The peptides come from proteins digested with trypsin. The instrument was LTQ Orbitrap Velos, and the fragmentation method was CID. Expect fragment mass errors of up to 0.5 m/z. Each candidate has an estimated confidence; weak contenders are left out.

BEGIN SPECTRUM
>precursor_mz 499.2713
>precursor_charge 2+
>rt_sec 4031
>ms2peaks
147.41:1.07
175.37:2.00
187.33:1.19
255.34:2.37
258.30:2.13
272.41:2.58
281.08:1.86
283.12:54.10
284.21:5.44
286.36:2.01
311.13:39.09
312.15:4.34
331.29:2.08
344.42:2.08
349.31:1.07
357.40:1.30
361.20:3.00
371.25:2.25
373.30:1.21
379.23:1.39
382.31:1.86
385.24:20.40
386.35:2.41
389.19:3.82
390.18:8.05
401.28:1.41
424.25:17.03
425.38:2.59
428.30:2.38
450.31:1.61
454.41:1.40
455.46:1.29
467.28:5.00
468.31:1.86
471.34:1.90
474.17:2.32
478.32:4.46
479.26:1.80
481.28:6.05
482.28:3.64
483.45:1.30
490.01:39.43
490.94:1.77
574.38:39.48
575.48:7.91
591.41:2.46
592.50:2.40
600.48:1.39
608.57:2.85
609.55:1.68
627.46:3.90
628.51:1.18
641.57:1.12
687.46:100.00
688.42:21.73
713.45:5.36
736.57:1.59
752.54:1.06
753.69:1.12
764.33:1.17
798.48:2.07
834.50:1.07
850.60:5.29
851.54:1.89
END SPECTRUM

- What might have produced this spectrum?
  FYIALNEK, 98%

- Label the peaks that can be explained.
  390.18  y3 +NEK
574.38  y5 +AL
687.46  y6 +I
344.42  y6++
850.60  y7 +Y
311.13  b2 +FY
424.25  b3 +I
608.57  b5 +AL
258.30  y2-H2O
283.12  a2
467.28  a4
490.01  precursor-H2O++
425.38  b3 isotope
575.48  y5 isotope
688.42  y6 isotope

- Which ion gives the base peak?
  m/z 687.46 is identified as y6, representing the last 6 residues (IALNEK), charge 1+.

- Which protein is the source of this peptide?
  Outer membrane protein beta-barrel domain-containing protein (MXAN_2466, Q1D9I7), residues 211 to 218.

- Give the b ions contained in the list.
  b2, b3 and b5.